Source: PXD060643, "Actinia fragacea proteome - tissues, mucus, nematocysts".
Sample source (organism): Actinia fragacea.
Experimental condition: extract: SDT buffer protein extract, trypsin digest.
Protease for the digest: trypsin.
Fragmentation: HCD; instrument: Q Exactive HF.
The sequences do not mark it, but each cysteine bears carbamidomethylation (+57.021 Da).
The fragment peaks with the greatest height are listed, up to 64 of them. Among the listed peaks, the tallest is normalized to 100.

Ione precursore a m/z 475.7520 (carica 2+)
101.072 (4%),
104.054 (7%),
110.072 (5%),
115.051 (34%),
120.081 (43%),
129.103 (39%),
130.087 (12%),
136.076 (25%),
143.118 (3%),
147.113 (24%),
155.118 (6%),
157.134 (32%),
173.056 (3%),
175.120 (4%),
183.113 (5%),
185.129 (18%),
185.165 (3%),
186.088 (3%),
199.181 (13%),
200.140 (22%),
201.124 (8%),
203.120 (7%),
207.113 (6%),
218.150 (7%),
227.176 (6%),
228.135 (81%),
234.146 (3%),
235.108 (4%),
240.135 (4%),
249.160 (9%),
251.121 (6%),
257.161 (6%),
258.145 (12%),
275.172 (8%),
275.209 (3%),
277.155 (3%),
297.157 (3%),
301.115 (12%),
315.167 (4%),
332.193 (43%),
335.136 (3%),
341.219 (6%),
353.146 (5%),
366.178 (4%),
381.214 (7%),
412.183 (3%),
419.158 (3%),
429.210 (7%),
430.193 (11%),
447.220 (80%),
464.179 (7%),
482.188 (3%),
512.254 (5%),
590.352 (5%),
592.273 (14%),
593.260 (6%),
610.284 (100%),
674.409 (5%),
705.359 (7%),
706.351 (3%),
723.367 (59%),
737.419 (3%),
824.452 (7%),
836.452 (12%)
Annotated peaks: 101.072 -> immonium Q | 115.051 -> b1 | 129.103 -> y1-H2O | 130.087 -> y1-NH3 | 136.076 -> immonium Y | 147.113 -> y1 | 173.056 -> internal-DG | 186.088 -> internal-GQ | 199.181 -> internal-LL-CO | 200.140 -> a2 | 227.176 -> internal-LL | 228.135 -> b2 | 249.160 -> internal-LY-CO | 257.161 -> y2-H2O | 258.145 -> y2-NH3 | 275.172 -> y2 | 277.155 -> internal-LY | 301.115 -> internal-DGQ | 315.167 -> y3-NH3 | 332.193 -> y3 | 341.219 -> b3 | 429.210 -> y4-H2O | 430.193 -> y4-NH3 | 447.220 -> y4 | 464.179 -> internal-YDGQ | 592.273 -> y5-H2O | 593.260 -> y5-NH3 | 610.284 -> y5 | 705.359 -> y6-H2O | 723.367 -> y6 | 836.452 -> y7
Leading candidate: (carb)-ALLYDGQK [90%]
Mods: carbamylation on the N-terminus | Molecular formula: C42H67N11O14 | Monoisotopic mass: 949.4869 Da | Intensity explained: 74% | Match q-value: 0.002 | Neutral mass: 949.489 Da